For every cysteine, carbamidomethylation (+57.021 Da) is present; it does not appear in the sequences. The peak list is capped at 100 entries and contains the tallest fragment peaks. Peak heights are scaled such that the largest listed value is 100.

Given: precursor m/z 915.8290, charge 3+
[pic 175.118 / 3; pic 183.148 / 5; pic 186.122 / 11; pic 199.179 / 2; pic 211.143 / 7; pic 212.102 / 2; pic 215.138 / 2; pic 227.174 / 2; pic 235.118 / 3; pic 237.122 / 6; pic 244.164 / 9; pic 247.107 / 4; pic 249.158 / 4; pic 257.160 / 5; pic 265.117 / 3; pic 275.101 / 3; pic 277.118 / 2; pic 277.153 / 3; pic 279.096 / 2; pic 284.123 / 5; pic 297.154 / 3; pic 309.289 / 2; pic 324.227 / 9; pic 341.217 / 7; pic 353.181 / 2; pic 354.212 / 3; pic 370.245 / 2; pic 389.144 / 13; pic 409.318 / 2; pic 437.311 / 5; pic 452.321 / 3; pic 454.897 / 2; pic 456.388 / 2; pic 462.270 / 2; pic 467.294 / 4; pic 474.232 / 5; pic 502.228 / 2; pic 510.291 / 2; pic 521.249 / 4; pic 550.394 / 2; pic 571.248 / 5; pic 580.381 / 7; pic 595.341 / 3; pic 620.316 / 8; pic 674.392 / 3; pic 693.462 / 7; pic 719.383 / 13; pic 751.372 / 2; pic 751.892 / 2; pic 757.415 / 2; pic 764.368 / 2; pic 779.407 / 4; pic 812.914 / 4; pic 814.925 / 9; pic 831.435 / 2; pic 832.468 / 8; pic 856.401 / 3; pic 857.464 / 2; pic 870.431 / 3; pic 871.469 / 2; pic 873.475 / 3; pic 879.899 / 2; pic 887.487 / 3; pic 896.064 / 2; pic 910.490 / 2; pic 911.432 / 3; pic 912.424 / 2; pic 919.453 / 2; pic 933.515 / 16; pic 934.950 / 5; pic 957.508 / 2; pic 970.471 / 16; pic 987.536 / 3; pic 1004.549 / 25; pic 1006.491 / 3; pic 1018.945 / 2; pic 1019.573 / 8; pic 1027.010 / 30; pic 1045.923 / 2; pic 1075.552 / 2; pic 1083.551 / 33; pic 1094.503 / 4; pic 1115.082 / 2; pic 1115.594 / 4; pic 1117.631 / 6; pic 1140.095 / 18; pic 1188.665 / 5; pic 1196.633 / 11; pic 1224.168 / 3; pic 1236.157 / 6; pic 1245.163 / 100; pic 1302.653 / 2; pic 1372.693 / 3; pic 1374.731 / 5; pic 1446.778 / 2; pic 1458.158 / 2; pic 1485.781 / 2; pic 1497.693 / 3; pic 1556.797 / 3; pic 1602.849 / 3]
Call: AGKPLLIIAEDVEGEALATLVVNTMR with a sodium ion in place of a proton (+21.982 Da) (unlocalised) (high, 90%)
Precursor neutral mass: 2744.465 Da
Identified fragments: [(1245.16, "y23++"), (1083.55, "y20++"), (1027.01, "y19++"), (1004.55, "y9"), (1140.10, "y21++"), (933.52, "y8"), (970.47, "y18++"), (719.38, "y6"), (186.12, "internal GK"), (1196.63, "y22++"), (814.93, "b16++"), (324.23, "internal PLL"), (832.47, "y7"), (620.32, "y5"), (580.38, "b6"), (693.46, "b7"), (211.14, "internal PL"), (1117.63, "y10"), (1236.16, "y23-H2O++"), (437.31, "internal PLLI"), (183.15, "internal PL-CO"), (934.95, "y17++"), (257.16, "b3"), (1188.67, "y11"), (1374.73, "y13"), (467.29, "b5"), (812.91, "y15++"), (521.25, "y4"), (779.41, "b15++"), (175.12, "y1"), (354.21, "b4"), (870.43, "y16++"), (452.32, "internal KPLL"), (215.14, "internal TL"), (199.18, "internal LL-CO"), (550.39, "internal PLLII"), (957.51, "b19++"), (871.47, "b17++"), (227.17, "internal LL")]

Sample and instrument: The peptides result from digestion with trypsin. The fragmentation method was HCD, and the measurements were made on Orbitrap Fusion Lumos.